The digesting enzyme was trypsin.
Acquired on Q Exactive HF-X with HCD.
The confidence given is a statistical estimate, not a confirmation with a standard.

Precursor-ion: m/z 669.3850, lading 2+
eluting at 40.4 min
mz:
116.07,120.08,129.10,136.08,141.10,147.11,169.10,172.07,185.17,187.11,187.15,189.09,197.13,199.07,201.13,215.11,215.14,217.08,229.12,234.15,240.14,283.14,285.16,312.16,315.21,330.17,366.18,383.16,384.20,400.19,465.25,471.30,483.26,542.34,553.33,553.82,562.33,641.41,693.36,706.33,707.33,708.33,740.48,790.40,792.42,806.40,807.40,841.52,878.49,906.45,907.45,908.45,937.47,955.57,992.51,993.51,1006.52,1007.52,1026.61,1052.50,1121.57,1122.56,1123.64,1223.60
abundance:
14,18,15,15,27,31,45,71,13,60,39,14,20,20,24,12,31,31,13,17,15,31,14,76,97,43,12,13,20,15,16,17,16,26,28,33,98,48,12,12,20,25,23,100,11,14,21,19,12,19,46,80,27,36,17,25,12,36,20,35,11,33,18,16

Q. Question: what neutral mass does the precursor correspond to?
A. Taking the proton mass 1.00728 off the m/z and then multiplying by 2 gives 1336.755 Da.

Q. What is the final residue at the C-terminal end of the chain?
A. Lysine (K).

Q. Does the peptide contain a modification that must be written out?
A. No modification to report.

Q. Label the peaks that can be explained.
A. y1+ +K at 147.11, y3+ +PA at 315.21, y5+ +GV at 471.30, y6+ +A at 542.34, y7+ +V at 641.41, y8+ +V at 740.48, y9+ +T at 841.52, y10+ +N at 955.57, y11+ +A at 1026.61, y12++ +P at 562.33, b2+ +DV at 215.11, b3+ +P at 312.16, y1-H2O+ at 129.10, y2-NH3+ at 201.13, y12-H2O++ at 553.33, y12-NH3++ at 553.82, a2+ at 187.11, PAN internal at 283.14, PANT internal at 384.20, PANTV internal at 483.26

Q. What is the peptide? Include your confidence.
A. DVPANTVVAGVPAK (confident)
Further peaks fit a co-eluting peptide: GNIDFPATTTGDK, 2+, precursor 668.83. Ions: b2+ at 172.07, b3+ at 285.16, b4+ at 400.19, y8+ at 790.40, y9+ at 937.47, y10+ at 1052.50